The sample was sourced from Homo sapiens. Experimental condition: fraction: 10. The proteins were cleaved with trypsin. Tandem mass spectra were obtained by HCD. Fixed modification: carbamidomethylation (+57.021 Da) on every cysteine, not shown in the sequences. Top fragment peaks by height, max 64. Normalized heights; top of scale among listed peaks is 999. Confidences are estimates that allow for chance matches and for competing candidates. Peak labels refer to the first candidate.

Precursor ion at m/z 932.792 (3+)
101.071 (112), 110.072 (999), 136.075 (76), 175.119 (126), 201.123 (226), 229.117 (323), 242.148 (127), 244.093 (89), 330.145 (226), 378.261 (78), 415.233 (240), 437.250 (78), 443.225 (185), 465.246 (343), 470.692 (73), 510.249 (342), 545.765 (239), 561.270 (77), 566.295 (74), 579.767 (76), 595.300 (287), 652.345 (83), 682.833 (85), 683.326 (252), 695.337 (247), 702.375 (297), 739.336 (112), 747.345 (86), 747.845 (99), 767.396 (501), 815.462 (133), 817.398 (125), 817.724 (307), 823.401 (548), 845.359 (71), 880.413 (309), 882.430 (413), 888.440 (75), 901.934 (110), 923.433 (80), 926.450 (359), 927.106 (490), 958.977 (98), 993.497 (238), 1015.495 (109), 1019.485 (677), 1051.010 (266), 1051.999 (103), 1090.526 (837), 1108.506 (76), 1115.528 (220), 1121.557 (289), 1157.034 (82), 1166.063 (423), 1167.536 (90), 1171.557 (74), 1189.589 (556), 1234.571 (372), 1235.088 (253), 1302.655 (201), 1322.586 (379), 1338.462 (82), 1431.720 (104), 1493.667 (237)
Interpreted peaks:
y1 +R 175.119
y7 767.396
y8 +D 882.430
y9 +H 1019.485
y9^2 510.249
y10 +A 1090.526
y10^2 545.765
y11 +V 1189.589
y11^2 595.300
y13 +EI 1431.720
y16^2 +QNE 901.934
y19^2 +GQL 1051.010
y20^2 +E 1115.528
y21^2 +T 1166.063
y22^2 +H 1234.571
y22^3 823.401
b2 +DL 229.117
b4 +VH 465.246
b5 +T 566.295
b6 +E 695.337
b8 +GQ 880.413
b9 +L 993.497
b10 +Q 1121.557
b12^2 +NE 682.833
b13 +E 1493.667
b13^2 747.345
a2 201.123
a4 437.250
prec-H2O^3 926.450
internal QL 242.148
internal NE 244.093
Imm-Q 101.071
Imm-H 110.072
Imm-Y 136.075
b13^2+i 747.845
Candidates, best first:
  DLVHTEGQLQNEEIVAHDGSATYLR as its M+1 isotope [fairly confident]
Modifications: none
Chemical formula: C119H187N35O43
Theoretical neutral mass: 2794.3522 Da
Bonds covered: 16 of 24
Source protein: Intraflagellar transport protein 25 homolog (IFT25, Q9Y547)
Organism: Homo sapiens
Measured neutral mass: 2795.354 Da (M+1 peak)